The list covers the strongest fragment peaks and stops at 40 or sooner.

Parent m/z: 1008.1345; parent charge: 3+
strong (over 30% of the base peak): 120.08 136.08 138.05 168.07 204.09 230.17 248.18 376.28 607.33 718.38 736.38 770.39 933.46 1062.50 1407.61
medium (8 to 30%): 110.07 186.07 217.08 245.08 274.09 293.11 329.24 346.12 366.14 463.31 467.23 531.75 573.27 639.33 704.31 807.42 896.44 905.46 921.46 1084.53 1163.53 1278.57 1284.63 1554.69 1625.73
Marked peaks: 376.28 y1, 463.31 y2, 736.38 y4, 807.42 y5, 921.46 y6, 1084.53 y7, 329.24 b1, 607.33 b3, 770.39 b4, 933.46 b5, 1062.50 b6, 1163.53 b7, 1278.57 b8, 1407.61 b9, 1554.69 b10, 1625.73 b11, 718.38 y4-18, 905.46 a5, 217.08 TD internal, 245.08 DE internal, 293.11 YE internal, 346.12 ETD internal, 120.08 F immonium, 136.08 Y immonium, 230.17 whole tag
Ranked matches:
1. [+229.1629]-VYDYYETDEFAIAEYNAP[+15.9949]C[+57.0215]SK[+229.1629] [0.40]
Neutral mass: 3021.382 Da

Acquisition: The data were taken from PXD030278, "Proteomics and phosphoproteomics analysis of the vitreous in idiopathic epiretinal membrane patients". Material from Homo sapiens was analysed. The study characterizes the vitreous proteome and phosphoproteome of patients with idiopathic epiretinal membrane, compared with patients with idiopathic macular hole as controls, to find fibrosis-related biomarkers and therapeutic targets. Samples were TMT-labelled and pooled, with parallel reaction monitoring used for verification. Conditions of this sample: material: vitreous humor. The sample was digested using trypsin. Data were collected with HCD fragmentation on Orbitrap Exploris 480.